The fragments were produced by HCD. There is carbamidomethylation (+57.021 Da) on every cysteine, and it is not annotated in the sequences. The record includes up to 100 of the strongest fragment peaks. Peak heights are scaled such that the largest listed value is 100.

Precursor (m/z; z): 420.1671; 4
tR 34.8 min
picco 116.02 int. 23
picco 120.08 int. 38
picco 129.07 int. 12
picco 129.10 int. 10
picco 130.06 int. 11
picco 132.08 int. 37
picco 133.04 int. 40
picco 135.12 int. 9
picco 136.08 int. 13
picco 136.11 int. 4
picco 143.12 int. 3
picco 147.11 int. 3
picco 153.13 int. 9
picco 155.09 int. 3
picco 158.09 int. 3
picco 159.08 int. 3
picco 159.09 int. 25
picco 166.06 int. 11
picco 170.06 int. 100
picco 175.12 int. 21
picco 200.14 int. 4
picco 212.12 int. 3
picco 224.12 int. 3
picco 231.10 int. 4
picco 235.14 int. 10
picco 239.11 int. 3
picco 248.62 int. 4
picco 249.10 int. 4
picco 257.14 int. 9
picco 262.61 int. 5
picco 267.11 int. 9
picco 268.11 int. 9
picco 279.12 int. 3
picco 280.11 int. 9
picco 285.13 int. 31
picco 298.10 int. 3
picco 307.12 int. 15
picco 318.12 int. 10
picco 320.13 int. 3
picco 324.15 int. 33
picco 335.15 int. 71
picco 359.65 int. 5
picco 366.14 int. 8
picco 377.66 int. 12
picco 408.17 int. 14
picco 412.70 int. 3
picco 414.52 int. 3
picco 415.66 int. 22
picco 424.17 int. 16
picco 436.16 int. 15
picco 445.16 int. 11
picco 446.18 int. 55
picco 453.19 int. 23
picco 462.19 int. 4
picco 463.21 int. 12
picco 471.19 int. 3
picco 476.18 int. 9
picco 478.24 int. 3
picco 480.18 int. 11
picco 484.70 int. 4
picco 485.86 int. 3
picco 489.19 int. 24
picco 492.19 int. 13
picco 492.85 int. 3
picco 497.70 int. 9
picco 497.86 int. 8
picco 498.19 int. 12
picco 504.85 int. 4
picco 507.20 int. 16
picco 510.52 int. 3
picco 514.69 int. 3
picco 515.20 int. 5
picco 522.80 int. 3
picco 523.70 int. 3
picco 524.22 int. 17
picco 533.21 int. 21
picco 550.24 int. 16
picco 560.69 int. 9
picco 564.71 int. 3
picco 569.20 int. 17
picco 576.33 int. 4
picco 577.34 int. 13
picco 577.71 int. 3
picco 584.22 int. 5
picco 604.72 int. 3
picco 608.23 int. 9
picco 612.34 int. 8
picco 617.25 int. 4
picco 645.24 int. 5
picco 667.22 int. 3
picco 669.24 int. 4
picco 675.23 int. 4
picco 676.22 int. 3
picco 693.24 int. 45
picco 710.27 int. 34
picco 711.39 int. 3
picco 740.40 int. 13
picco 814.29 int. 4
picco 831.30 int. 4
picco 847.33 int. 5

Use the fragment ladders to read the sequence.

Precursor record: m/z 420.1671 | charge 4+ | neutral mass 1676.639 Da.

y ladder (C-terminus first), start = water + proton (19.018):
y1 175.12: +156.10 = R
y2 335.15: +160.03 = C(+57.02)
y3 463.21: +128.06 = Q
y4 550.24: +87.03 = S
y5 710.27: +160.03 = C(+57.02)
y6 847.33: +137.06 = H
From the last y ion up to MH+: 830.32 = a gap, not read here

b series, N-terminal residue first, counted from a proton (1.007):
b2 324.15: +323.14 = a gap, perhaps H + W
b3 453.19: +129.04 = E
b4 524.22: +71.03 = A

Given the precursor mass, the b ion at 524.22 and the y ion at 847.33 break bonds that are 307.10 apart: a gap, perhaps C(+57.02) + F

Result: (323.14 Da)EA(307.10 Da)HCSQCR, incomplete where a mass is shown.

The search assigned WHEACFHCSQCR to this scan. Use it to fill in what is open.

Gap 323.14 -> WH (323.138)
Gap 307.10 -> C(+57.02)F (307.099)
Total: 1676.639 Da calculated, 1676.639 Da from the precursor.

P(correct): 99%
Explained peaks: 175.12 = y1, 335.15 = y2, 463.21 = y3, 550.24 = y4, 710.27 = y5, 847.33 = y6, 424.17 = y6++, 497.70 = y7++, 577.71 = y8++, 497.86 = y11+++, 324.15 = b2, 453.19 = b3, 524.22 = b4, 262.61 = b4++, 484.70 = b7++, 564.71 = b8++, 608.23 = b9++, 158.09 = y1-NH3, 318.12 = y2-NH3, 446.18 = y3-NH3, 533.21 = y4-NH3, 267.11 = y4-NH3++, 693.24 = y5-NH3, 415.66 = y6-NH3++, 489.19 = y7-NH3++, 569.20 = y8-NH3++, 604.72 = y9-NH3++, 669.24 = y10-NH3++, 257.14 = int. FH-CO, 285.13 = int. FH, 298.10 = int. HC, 445.16 = int. CFH, 120.08 = imm F, 133.04 = imm C(cam), 159.09 = imm W, 498.19 = y11+++ isotope